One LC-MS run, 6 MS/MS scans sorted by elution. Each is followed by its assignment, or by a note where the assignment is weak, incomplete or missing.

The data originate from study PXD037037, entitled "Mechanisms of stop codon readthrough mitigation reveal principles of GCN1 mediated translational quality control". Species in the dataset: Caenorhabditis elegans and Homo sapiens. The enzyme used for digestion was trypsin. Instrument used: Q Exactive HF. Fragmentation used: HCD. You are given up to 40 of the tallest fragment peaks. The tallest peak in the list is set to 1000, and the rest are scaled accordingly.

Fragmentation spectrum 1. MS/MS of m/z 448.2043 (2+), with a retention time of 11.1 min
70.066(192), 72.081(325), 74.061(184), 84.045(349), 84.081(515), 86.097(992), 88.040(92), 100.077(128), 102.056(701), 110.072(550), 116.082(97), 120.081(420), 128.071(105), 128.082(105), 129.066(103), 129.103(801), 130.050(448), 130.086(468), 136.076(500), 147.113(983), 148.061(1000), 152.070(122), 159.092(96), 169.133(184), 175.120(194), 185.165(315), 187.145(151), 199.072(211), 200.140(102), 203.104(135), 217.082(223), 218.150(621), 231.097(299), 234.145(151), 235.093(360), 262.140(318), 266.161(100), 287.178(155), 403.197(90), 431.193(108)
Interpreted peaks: none made
Peptide call: no peptide assigned

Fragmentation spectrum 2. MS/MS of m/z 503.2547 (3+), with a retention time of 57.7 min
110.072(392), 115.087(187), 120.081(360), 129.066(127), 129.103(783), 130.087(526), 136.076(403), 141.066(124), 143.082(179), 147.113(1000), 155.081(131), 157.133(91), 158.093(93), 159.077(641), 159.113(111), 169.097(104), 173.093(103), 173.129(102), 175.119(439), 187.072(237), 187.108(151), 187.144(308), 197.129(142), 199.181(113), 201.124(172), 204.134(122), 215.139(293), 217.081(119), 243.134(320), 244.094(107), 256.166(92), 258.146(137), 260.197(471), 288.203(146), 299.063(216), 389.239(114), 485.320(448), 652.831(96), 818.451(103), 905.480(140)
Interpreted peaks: none made
Peptide call: none found

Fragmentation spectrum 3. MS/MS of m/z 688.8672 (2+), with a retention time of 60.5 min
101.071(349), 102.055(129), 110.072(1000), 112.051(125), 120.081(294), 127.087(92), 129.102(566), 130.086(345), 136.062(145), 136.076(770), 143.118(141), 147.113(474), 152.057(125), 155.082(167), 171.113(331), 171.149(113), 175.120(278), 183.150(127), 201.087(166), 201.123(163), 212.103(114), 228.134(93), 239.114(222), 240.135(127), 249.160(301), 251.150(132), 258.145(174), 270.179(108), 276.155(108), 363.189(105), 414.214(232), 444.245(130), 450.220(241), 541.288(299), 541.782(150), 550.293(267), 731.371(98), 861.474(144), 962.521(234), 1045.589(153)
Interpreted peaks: none made
Peptide call: not identified

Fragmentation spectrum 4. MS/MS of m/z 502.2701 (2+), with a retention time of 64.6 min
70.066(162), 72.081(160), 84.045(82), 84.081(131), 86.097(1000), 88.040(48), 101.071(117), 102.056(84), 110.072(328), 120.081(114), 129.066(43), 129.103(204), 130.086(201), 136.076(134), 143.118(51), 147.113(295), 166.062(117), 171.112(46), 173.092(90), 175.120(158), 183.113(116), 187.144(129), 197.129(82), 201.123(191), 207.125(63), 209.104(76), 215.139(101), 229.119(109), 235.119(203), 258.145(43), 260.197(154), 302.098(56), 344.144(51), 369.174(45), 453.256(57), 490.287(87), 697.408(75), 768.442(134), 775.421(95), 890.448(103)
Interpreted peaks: 147.113 = y1 | 260.197 = y2 | 775.421 = y7 | 890.448 = y8 | 229.119 = b2 | 129.103 = y1-H2O | 130.086 = y1-NH3 | 369.174 = b4-H2O | 201.123 = a2 | 258.145 = a3 | 187.144 = int(TI-CO) | 197.129 = int(TI-H2O) | 215.139 = int(TI) | 84.045 = imm E-H2O | 84.081 = imm K-NH3 | 86.097 = imm L/I | 88.040 = imm D | 102.056 = imm E
Peptide call: IDGTIDEIK
Certainty: 65%
Could also be: LDSLADELK, probability 10%
Another sequence also explains some of the peaks.

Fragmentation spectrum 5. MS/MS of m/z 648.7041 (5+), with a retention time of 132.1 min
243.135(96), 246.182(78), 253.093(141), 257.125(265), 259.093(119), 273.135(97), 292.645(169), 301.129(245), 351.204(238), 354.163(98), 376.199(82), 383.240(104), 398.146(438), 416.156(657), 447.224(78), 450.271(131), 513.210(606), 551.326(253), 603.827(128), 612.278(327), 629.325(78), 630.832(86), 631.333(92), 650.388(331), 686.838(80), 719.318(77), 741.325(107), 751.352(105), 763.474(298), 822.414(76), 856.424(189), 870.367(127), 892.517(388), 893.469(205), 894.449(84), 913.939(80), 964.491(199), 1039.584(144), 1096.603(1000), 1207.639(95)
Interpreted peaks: none made
Peptide call: no reliable match

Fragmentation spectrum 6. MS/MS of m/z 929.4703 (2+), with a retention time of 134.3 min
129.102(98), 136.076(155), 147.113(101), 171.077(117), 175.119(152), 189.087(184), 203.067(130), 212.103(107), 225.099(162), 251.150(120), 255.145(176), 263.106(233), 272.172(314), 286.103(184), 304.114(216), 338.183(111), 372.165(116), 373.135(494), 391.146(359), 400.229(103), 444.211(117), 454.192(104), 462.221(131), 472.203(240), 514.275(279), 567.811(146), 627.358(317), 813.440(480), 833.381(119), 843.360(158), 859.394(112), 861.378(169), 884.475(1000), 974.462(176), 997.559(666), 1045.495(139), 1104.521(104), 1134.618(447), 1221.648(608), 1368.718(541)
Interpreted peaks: none made
Peptide call: unidentified